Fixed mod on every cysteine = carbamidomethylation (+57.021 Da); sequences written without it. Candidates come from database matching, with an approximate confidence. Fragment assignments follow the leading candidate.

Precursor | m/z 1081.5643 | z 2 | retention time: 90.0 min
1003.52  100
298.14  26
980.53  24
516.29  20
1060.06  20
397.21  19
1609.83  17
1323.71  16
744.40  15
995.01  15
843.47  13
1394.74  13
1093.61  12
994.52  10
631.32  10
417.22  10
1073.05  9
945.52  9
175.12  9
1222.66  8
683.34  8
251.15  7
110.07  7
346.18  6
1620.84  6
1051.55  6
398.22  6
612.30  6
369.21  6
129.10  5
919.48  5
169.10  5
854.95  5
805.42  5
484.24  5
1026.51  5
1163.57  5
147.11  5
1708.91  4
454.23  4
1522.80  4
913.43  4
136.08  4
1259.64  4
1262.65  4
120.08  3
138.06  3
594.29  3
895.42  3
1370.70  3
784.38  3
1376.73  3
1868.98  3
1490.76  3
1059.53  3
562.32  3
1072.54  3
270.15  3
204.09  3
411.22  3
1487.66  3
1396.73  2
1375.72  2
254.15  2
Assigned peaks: 175.12 [y1+]; 346.18 [y3+]; 417.22 [y4+]; 516.29 [y5+]; 631.32 [y6+]; 744.40 [y7+]; 843.47 [y8+]; 980.53 [y9+]; 1093.61 [y10+]; 1222.66 [y11+]; 1323.71 [y12+]; 1394.74 [y13+]; 1522.80 [y14+]; 1609.83 [y15+]; 805.42 [y15++]; 1708.91 [y16+]; 854.95 [y16++]; 919.48 [y17++]; 1003.52 [y19++]; 254.15 [b2+]; 454.23 [b4+]; 994.52 [b19++]; 1376.73 [y13-H2O+]; 995.01 [y19-NH3++]; 129.10 [a1+]; 1073.05 [p-NH3++]; 169.10 [int PA]; 251.15 [int LH]; 298.14 [int PAE]; 397.21 [int PAEV]; 484.24 [int PAEVS]; 612.30 [int PAEVSQ]; 110.07 [Imm-H]
Best match: [Carbamyl]-IPAEVSQATELHVLDVAGNR
Confidence: very strong, 99%
Matched intensity: 75% | Protein: Leucine-rich repeat-containing protein 1 (LRRC1, Q9BTT6) | Residues the ladder does not order: G18-N19

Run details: The sample originates from Homo sapiens. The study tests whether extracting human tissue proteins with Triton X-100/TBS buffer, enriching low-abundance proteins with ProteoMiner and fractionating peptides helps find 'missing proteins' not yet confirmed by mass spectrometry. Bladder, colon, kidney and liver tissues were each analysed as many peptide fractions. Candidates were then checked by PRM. Sample conditions: material: bladder tissue; method: LC-MS/MS, Q Exactive HF. The protease here was trypsin. Peptide fragmentation: HCD.